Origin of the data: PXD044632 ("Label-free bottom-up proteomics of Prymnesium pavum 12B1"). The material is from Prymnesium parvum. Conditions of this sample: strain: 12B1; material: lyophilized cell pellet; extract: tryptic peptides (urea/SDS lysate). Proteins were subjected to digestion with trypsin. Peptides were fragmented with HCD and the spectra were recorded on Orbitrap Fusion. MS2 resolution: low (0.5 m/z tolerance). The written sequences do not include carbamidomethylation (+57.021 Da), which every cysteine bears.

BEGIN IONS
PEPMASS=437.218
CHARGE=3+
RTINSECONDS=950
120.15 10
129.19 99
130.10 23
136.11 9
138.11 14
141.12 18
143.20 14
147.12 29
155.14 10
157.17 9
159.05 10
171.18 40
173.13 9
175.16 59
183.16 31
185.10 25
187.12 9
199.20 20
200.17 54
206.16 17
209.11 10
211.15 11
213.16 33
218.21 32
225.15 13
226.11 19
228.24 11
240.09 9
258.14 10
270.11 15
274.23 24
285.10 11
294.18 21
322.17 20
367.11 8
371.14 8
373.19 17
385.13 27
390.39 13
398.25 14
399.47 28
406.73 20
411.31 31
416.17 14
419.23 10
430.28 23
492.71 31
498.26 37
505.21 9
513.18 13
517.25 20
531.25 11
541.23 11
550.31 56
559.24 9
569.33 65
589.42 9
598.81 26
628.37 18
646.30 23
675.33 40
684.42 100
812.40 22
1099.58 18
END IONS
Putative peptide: LPDGDKDASHVR
Confidence in the match: secure
Modifications: none
Elemental formula: C54H88N18O20
Calculated mass: 1308.6422 Da
Bond coverage: 8 of 11
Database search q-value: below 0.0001
Source protein: Plant heme peroxidase family profile domain-containing protein (AB1Y20_001053, A0AB34K9R8)
Location: 163-174
Precursor neutral mass: 1308.632 Da
Residues the ladder does not order: G4-K6, A8-S9
What each peak is:
ion	m/z
y1	175.16
y2	274.23
y3	411.31
y3++	206.16
y5	569.33
y6	684.42
y9++	492.71
y10	1099.58
y10++	550.31
y11++	598.81
b2	211.15
b7++	371.14
y1-H2O	157.17
a2	183.16
b8++ or y7++	406.73
b5 or y4	498.26
b8 or y7	812.40